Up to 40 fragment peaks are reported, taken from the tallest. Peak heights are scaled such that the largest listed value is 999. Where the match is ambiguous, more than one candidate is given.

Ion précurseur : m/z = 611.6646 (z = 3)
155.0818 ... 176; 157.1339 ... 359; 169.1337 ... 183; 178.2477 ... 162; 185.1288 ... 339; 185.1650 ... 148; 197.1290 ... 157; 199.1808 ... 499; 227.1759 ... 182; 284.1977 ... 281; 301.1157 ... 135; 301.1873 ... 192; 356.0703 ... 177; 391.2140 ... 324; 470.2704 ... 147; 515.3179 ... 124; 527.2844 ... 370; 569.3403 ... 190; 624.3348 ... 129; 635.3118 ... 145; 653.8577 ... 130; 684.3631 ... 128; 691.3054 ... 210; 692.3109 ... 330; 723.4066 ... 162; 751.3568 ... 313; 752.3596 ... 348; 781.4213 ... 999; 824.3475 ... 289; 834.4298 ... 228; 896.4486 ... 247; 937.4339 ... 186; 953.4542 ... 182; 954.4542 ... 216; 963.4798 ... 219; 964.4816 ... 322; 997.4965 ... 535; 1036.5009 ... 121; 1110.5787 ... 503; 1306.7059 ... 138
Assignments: 470.2704 is y4; 569.3403 is y5 +V; 684.3631 is y6 +D; 781.4213 is y7 +P; 391.2140 is y7^2+; 896.4486 is y8 +D; 997.4965 is y9 +T; 1110.5787 is y10 +L; 1306.7059 is y12 +PV; 653.8577 is y12^2+; 227.1759 is b2 +IL; 284.1977 is b3 +G; 527.2844 is b5 +EN; 624.3348 is b6 +P; 723.4066 is b7 +V; 199.1808 is a2; 169.1337 is PV-CO internal; 197.1290 is PV internal; 301.1157 is GEN internal; 635.3118 is PDVSHV internal
Top candidate: ILGENPVLTDPDVSHVK (confident)
Share of listed intensity explained: 55% | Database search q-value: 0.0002 | Cleavage: one end was not made by the enzyme | Order not fixed by the main ion series: E4-N5, S14-K17

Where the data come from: The sample derives from Moorella thermoacetica ATCC 39073. Recorded for this sample: strain: ATCC 39073. Cleavage enzyme: trypsin. Instrument: Orbitrap Fusion Lumos (fragmentation by HCD).